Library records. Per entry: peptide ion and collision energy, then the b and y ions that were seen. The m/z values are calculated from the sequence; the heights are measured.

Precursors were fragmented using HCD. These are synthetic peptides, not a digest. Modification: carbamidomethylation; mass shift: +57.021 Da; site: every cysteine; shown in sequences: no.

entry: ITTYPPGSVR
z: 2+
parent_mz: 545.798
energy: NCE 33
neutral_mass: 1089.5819
#Mass	Relative intensity	Annotation
612.346	1.000	y6
876.457	0.397	y8
306.677	0.383	y6 2+
515.294	0.221	y5
775.410	0.179	y7
175.119	0.173	y1
215.139	0.118	b2
977.505	0.116	y9
258.150	0.035	y5 2+
418.241	0.034	y4
316.187	0.027	b3
479.250	0.009	b4

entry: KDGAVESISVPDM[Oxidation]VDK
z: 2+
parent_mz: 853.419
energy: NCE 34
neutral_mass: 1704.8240
#Mass	Relative intensity	Annotation
372.188	1.000	b4
244.129	0.188	b2
444.227	0.036	b9 2+
301.151	0.016	b3
471.256	0.011	b5
147.113	0.009	y1
262.140	0.006	y2

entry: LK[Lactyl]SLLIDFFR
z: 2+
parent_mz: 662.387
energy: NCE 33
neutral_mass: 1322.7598
#Mass	Relative intensity	Annotation
1010.567	1.000	y8
314.207	0.211	b2
810.451	0.206	y6
469.256	0.200	y3
697.367	0.179	y5
923.535	0.175	y7
401.239	0.157	b3
584.283	0.086	y4
175.119	0.073	y1
1210.683	0.053	y9
322.187	0.028	y2
514.324	0.015	b4
627.408	0.009	b5

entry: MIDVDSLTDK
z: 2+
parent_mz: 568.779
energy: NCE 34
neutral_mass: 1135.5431
#Mass	Relative intensity	Annotation
892.426	1.000	y8
363.187	0.271	y3
678.330	0.245	y6
563.304	0.237	y5
777.399	0.233	y7
1005.510	0.198	y9
360.159	0.158	b3
245.132	0.145	b2
147.113	0.136	y1
262.140	0.100	y2
476.271	0.095	y4
875.418	0.019	b8

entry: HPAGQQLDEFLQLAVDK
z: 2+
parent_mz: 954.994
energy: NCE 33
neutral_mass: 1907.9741
#Mass	Relative intensity	Annotation
235.119	1.000	b2
147.113	0.532	y1
262.140	0.447	y2
432.245	0.301	y4
1123.517	0.292	b10
361.208	0.287	y3
1236.601	0.275	b11
562.262	0.236	b10 2+
886.465	0.199	y16 2+
1674.870	0.198	y15
976.448	0.192	b9
545.329	0.175	y5
1603.833	0.163	y14
1364.659	0.153	b12
618.804	0.149	b11 2+
619.295	0.146	b6
1290.694	0.138	y11
847.406	0.127	b8
1177.610	0.116	y10
739.375	0.100	b13 2+
488.728	0.095	b9 2+
732.379	0.090	b7
802.420	0.086	y14 2+
673.388	0.076	y6
786.472	0.075	y7
682.833	0.063	b12 2+

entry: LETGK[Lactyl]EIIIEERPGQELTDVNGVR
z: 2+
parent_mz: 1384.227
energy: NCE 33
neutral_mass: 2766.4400
#Mass	Relative intensity	Annotation
544.320	1.000	y5
175.119	0.285	y1
720.881	0.255	y13 2+
785.403	0.223	y14 2+
1284.654	0.214	y12
1019.550	0.175	y18 2+
331.209	0.146	y3
843.446	0.139	b7
1263.164	0.126	y22 2+

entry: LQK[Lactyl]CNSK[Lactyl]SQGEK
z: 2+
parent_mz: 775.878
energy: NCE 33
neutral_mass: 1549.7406
#Mass	Relative intensity	Annotation
548.267	1.000	y5
242.150	0.976	b2
333.177	0.799	y3
442.266	0.787	b3
949.458	0.635	y8
835.416	0.488	y7
461.235	0.382	y4
147.113	0.330	y1
748.384	0.240	y6
276.155	0.096	y2

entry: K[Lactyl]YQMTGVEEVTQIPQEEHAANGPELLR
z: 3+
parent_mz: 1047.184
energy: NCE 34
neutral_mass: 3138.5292
#Mass	Relative intensity	Annotation
1560.776	1.000	y14
780.892	0.425	y14 2+
492.245	0.398	b3
364.187	0.279	b2
940.521	0.195	y9
175.119	0.186	y1
869.484	0.161	y8
1206.623	0.151	y11
1077.580	0.145	y10
1009.466	0.133	b8
684.404	0.117	y6
1466.683	0.081	b12
798.447	0.081	y7
1673.861	0.079	y15
837.434	0.068	y15 2+
1335.665	0.061	y12
623.286	0.058	b4
951.987	0.055	y17 2+
1259.133	0.051	y23 2+
288.203	0.046	y2
724.333	0.041	b5
401.287	0.041	y3
627.382	0.041	y5
1208.609	0.041	y22 2+

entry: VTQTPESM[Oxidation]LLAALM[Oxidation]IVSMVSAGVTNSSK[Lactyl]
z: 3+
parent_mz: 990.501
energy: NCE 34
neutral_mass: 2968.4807
#Mass	Relative intensity	Annotation
1116.561	1.000	b10
306.166	0.617	y2
1021.516	0.302	y10
219.134	0.281	y1
393.198	0.195	y3

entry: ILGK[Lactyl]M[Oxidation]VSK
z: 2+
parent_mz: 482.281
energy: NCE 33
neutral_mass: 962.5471
#Mass	Relative intensity	Annotation
737.386	1.000	y6
850.470	0.418	y7
631.348	0.241	b5
316.178	0.214	b5 2+
147.113	0.203	y1
227.175	0.166	b2
480.249	0.115	y4
425.739	0.105	y7 2+
234.145	0.097	y2
333.213	0.083	y3
680.365	0.052	y5
730.417	0.041	b6
365.712	0.036	b6 2+
284.197	0.013	b3

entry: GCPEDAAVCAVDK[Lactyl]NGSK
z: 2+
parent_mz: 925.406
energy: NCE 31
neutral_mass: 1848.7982
#Mass	Relative intensity	Annotation
720.352	1.000	y6
605.325	0.844	y5
890.458	0.678	y8
819.421	0.577	y7
405.209	0.548	y4
147.113	0.284	y1
800.324	0.283	b8
291.166	0.269	y3
444.155	0.226	b4
234.145	0.101	y2
559.182	0.051	b5
630.219	0.048	b6
780.327	0.043	b14 2+
723.305	0.040	b13 2+
701.256	0.030	b7
703.833	0.022	y13 2+
1245.487	0.010	b12
1406.658	0.008	y13
218.059	0.004	b2